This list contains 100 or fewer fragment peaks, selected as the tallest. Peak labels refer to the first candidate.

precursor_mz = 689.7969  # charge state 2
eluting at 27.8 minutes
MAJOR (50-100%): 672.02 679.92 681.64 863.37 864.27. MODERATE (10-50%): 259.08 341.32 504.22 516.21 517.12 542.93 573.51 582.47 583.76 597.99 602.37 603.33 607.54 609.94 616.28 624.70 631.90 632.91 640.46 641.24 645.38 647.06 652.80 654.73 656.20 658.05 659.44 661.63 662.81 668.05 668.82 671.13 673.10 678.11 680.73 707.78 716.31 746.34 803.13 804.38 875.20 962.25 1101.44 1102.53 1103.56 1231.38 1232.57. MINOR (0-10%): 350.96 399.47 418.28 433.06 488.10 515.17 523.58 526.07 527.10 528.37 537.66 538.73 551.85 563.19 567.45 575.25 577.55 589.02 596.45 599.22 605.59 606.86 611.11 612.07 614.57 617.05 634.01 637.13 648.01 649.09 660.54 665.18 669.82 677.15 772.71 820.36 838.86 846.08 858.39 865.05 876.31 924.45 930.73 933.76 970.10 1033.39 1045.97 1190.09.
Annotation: {"259.08": "y2-H2O+", "504.22": "y4+", "516.21": "b5+", "517.12": "b5+ isotope", "616.28": "y5-NH3+", "681.64": "prec-NH3++", "746.34": "b7+", "858.39": "b8-NH3+", "863.37": "y7+", "1033.39": "y9+", "1102.53": "b10+", "1103.56": "b10+ isotope", "1231.38": "b11+", "1232.57": "b11+ isotope"}
Sequence: N(+0.98)TEAVTEENIEE [0.85]
Monoisotopic mass: 1377.5783 Da; Matched intensity: 24%; Bond coverage: 6 of 11; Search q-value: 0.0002; Neutral mass: 1377.579 Da; Residues whose order the peaks leave open: N1-E3, A4-V5, T6-E7, N9-I10

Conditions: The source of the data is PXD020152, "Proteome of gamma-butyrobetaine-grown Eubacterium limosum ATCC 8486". This one is from Eubacterium limosum. Proteome of Eubacterium limosum grown on gamma-butyrobetaine to identify enzymes for its demethylation. Four biological replicate cultures were analyzed; comparison to lactate-grown cells comes from earlier datasets. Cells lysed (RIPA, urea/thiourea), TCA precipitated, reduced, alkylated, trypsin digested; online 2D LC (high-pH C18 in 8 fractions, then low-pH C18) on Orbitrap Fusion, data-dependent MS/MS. Sample conditions: strain: ATCC 8486; genome: CP019962.1; material: cells; treatment: gamma-butyrobetaine as growth substrate; dose: 50 mM; medium: defined anaerobic low salt medium. Protease: trypsin. Mass spectrometer: Orbitrap Fusion. Low-resolution MS/MS; allow 0.5 m/z on fragment masses.